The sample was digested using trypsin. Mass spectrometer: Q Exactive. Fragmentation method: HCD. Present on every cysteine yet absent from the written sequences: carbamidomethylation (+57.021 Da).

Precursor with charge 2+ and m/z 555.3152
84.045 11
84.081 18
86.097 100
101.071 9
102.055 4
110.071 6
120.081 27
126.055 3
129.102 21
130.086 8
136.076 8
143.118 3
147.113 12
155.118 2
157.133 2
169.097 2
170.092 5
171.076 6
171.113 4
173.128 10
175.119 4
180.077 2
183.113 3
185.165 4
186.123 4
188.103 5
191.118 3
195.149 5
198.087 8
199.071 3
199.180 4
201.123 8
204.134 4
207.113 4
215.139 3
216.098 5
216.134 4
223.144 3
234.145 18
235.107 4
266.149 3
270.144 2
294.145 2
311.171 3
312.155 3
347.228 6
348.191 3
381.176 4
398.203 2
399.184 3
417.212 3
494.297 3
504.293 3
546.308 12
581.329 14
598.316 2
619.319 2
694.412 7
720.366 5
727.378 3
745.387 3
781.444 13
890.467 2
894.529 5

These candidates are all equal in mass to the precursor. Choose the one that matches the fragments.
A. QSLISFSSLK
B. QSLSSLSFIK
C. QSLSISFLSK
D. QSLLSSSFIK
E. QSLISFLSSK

C
Matched b and y ions: 6 for A, 6 for B, 9 for C, 6 for D and 6 for E.

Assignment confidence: 0.99
Explained peaks:
imm L/I 86.10
imm F 120.08
y1-H2O 129.10
imm K-NH3 84.08
y2 234.15
y5 581.33
y7 781.44
y1 147.11
prec-H2O^2 546.31
imm Q-NH3 84.05
int. SL-CO 173.13
a1 101.07
y1-NH3 130.09
b2-H2O 198.09
int. SL 201.12
y6 694.41
y3 347.23
b2 216.10
y8 894.53
a2 188.10
int. SF 235.11
int. SF-CO 207.11
y2-H2O 216.13
b7-H2O 745.39
b2-NH3 199.07
b3-H2O 311.17
b4-NH3 399.18
b3-NH3 312.16
int. SL-H2O 183.11
int. ISF 348.19
y4 494.30
b4-H2O 398.20
b6-H2O 598.32